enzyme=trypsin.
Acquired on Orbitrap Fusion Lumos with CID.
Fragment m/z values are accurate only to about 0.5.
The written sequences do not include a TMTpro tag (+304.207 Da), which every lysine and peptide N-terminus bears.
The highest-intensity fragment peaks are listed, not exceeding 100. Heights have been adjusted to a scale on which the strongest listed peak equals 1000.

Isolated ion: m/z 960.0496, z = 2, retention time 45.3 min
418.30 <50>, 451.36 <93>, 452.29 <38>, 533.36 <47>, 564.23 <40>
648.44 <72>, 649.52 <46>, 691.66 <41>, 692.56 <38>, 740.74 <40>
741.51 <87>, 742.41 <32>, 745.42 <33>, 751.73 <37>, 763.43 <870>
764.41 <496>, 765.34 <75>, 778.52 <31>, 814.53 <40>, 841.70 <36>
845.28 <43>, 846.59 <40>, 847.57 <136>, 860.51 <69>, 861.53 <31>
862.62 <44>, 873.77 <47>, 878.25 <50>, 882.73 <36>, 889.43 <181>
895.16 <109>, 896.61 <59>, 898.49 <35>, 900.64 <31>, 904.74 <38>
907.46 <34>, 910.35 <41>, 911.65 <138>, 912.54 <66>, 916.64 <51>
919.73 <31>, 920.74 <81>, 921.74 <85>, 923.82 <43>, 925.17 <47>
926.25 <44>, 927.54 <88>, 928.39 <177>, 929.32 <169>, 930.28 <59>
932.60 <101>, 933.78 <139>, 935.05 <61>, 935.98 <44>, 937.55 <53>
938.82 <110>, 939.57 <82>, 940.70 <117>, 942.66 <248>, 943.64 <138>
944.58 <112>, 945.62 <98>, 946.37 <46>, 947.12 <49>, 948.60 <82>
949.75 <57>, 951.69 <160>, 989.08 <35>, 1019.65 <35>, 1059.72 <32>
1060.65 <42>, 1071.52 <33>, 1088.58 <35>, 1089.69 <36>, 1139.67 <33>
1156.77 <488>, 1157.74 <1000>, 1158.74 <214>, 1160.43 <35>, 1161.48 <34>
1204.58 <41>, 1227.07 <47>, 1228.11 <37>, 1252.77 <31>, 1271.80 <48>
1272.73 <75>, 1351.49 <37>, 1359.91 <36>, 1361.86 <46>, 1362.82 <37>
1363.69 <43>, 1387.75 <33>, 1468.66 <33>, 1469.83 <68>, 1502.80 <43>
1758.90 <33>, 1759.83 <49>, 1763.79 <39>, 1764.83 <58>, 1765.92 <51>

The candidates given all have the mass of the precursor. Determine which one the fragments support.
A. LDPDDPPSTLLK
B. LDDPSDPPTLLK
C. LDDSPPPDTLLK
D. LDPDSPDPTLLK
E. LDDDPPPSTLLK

Answer: E
b and y ions matched: 10 for A, 11 for B, 10 for C, 9 for D and 13 for E.

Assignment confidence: firm
Ions assigned:
763.43	b4
764.41	b4 iso1
1156.77	y8
847.57	y5-H2O
451.36	y1
648.44	b3
860.51	b5
418.30	b1
1271.80	y9
533.36	b2
452.29	y1 iso1
1139.67	y8-NH3
745.42	b4-H2O
1059.72	y7
861.53	b5 iso1
778.52	y4